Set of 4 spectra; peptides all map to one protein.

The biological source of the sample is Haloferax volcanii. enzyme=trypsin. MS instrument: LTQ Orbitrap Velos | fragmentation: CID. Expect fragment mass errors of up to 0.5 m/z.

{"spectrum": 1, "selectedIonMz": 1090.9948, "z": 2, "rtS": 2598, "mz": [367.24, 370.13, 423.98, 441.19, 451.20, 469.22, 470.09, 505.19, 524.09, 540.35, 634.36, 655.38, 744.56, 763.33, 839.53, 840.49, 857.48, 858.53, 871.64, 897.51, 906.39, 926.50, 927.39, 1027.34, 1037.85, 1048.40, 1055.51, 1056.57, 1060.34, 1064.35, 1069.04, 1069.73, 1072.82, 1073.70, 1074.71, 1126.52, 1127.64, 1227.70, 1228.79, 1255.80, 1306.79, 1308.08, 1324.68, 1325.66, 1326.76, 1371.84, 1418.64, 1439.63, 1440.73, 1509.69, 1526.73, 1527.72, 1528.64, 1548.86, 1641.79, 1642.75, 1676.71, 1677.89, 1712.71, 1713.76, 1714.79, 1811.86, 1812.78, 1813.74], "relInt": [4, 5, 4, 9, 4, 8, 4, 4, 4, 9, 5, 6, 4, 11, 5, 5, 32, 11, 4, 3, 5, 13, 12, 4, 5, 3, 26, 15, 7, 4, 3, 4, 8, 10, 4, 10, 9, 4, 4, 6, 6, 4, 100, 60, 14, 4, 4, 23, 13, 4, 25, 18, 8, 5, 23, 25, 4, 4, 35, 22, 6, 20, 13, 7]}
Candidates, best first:
1) AGAGIVADSDPTAEYEETEQK [firm, 99%]
Fragment annotation: {"505.19": "y4", "634.36": "y5", "763.33": "y6", "926.50": "y7", "1126.52": "y9", "1324.68": "y11", "1439.63": "y12", "1526.73": "y13", "1641.79": "y14", "1712.71": "y15", "1811.86": "y16", "906.39": "y16++", "370.13": "b5", "469.22": "b6", "540.35": "b7", "655.38": "b8", "857.48": "b10", "1255.80": "b14", "1418.64": "b15", "1676.71": "b17", "1509.69": "y13-NH3", "897.51": "y16-H2O++", "451.20": "b6-H2O", "839.53": "b10-H2O", "441.19": "a6", "1055.51": "y8 or b12", "858.53": "b10 isotope", "1325.66": "y11 isotope", "1440.73": "y12 isotope", "1527.72": "y13 isotope", "1642.75": "y14 isotope", "1677.89": "b17 isotope", "1713.76": "y15 isotope", "1812.78": "y16 isotope"}

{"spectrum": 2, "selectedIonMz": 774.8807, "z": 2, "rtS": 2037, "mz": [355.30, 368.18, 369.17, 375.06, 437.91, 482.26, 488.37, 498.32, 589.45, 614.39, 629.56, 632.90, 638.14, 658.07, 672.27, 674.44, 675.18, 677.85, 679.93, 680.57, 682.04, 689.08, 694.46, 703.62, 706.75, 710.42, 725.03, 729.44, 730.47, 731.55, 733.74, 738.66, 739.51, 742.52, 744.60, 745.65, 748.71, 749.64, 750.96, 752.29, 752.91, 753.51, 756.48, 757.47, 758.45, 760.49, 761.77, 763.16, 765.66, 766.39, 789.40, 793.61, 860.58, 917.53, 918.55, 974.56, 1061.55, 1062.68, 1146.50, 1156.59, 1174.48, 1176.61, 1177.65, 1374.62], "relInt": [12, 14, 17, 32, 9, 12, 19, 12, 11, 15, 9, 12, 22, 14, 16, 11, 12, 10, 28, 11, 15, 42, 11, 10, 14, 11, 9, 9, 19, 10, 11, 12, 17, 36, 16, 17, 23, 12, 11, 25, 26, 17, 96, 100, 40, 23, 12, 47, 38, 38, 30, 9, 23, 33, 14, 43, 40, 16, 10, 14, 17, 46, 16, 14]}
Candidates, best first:
1) TATVDSGGADDAITVR [firm, 99%]
Fragment annotation: {"375.06": "y3", "674.44": "y6", "789.40": "y7", "860.58": "y8", "917.53": "y9", "974.56": "y10", "1061.55": "y11", "1176.61": "y12", "689.08": "y14++", "760.49": "b9", "1174.48": "b13", "1374.62": "b15", "355.30": "b4-H2O", "614.39": "b7-H2O", "1156.59": "b13-H2O", "488.37": "y4 or b5", "765.66": "prec-H2O++", "918.55": "y9 isotope", "1062.68": "y11 isotope", "1177.65": "y12 isotope"}

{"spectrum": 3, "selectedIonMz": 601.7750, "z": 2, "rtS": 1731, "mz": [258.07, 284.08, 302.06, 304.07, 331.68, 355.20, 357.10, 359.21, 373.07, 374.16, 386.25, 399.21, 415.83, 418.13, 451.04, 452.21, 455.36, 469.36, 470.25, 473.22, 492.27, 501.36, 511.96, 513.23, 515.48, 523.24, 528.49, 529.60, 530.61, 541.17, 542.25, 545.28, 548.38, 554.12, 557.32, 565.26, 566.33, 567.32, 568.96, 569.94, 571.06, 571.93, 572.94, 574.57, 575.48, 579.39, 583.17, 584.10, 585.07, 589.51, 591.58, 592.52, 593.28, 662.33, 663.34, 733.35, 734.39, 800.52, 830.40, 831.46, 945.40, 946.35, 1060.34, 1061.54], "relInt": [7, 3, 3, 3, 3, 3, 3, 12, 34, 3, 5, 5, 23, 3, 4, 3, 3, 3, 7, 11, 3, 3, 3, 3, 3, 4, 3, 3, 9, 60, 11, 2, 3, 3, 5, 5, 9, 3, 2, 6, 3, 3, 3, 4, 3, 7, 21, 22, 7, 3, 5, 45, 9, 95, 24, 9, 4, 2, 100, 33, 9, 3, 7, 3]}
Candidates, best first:
1) AADDPAPGGFER [firm, 99%]
Fragment annotation: {"304.07": "y2", "565.26": "y5", "662.33": "y6", "331.68": "y6++", "733.35": "y7", "830.40": "y8", "415.83": "y8++", "945.40": "y9", "473.22": "y9++", "530.61": "y10++", "566.33": "y11++", "258.07": "b3", "373.07": "b4", "470.25": "b5", "541.17": "b6", "355.20": "b4-H2O", "523.24": "b6-H2O", "513.23": "a6", "592.52": "prec-H2O++", "374.16": "b4 isotope", "542.25": "b6 isotope", "663.34": "y6 isotope", "831.46": "y8 isotope", "946.35": "y9 isotope"}

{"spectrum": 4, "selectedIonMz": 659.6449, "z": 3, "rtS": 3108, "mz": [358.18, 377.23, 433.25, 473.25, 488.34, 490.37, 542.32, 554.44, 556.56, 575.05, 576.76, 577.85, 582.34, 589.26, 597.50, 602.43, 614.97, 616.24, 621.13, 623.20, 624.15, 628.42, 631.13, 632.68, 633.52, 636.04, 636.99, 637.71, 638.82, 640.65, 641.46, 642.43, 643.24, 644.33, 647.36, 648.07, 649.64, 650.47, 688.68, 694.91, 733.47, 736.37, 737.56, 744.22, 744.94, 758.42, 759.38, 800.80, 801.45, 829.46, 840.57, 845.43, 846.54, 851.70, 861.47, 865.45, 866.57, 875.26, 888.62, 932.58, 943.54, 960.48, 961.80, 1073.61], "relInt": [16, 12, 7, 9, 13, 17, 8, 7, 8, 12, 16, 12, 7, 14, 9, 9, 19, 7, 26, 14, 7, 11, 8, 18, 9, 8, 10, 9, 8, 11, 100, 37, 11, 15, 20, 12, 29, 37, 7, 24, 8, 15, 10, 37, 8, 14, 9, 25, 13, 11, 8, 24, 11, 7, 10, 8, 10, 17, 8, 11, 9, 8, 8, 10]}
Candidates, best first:
1) ERPDTDDPDAEFVLTTR [firm, 99%]
Fragment annotation: {"377.23": "y3", "490.37": "y4", "589.26": "y5", "736.37": "y6", "865.45": "y7", "433.25": "y7++", "575.05": "y10++", "632.68": "y11++", "829.46": "b7", "556.56": "b10++", "694.91": "b12++", "744.22": "b13++", "800.80": "b14++", "851.70": "b15++", "473.25": "y4-NH3", "582.34": "b5-NH3"}

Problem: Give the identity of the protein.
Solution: Anthranilate synthase component 1 (trpE, P33975).

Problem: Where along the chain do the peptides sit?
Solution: ERPDTDDPDAEFVLTTR (167-183), AADDPAPGGFER (228-239), TATVDSGGADDAITVR (468-483), AGAGIVADSDPTAEYEETEQK (484-504).

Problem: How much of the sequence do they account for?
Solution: 66 out of 524 residues (13%).